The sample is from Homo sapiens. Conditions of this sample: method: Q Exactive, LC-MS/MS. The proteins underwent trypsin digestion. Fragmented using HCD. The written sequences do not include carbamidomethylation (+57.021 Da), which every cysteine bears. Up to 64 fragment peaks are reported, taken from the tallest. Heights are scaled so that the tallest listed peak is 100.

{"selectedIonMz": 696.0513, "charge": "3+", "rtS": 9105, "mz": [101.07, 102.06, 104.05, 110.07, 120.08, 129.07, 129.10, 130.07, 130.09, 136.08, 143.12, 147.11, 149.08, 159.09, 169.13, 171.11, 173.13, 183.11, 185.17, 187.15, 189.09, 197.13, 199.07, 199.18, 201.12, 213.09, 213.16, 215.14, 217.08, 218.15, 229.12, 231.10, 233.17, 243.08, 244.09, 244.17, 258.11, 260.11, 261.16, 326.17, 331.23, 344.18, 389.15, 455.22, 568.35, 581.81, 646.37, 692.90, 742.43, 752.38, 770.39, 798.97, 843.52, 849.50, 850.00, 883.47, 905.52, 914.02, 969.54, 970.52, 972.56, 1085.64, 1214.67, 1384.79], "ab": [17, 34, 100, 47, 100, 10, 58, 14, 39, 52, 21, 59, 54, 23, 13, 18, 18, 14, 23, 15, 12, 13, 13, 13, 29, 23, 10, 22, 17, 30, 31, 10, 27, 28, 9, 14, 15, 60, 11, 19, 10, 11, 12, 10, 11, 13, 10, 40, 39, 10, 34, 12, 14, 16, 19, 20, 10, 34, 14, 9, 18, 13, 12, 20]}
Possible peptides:
* MQETLVGLELENERLLAK 99%
Molecular formula: C90H156N24O30S; Matched intensity: 50%; Protein: Mitotic spindle assembly checkpoint protein MAD1 (MAD1L1, Q9Y6D9); Location: 296-313; Protein's organism: Homo sapiens; Neutral mass: 2085.132 Da
Assignments: 104.05 [M immonium]; 260.11 [b2]; 147.11 [y1]; 129.10 [y1-18]; 692.90 [y12^2]; 130.09 [y1-17]; 742.43 [y13^2]; 102.06 [E immonium]; 914.02 [y16^2]; 218.15 [y2]; 201.12 [y2-17]; 243.08 [b2-17]; 1384.79 [y12]; 850.00 [y15^2+i]; 326.17 [ETL-18 internal]; 972.56 [y8]; 101.07 [Q immonium]; 849.50 [y15^2]; 969.54 [y17-17^2]; 843.52 [y7]; 1085.64 [y9]; 389.15 [b3]; 798.97 [y14^2]; 1214.67 [y10]; 344.18 [ETL internal]; 331.23 [y3]; 970.52 [b17^2]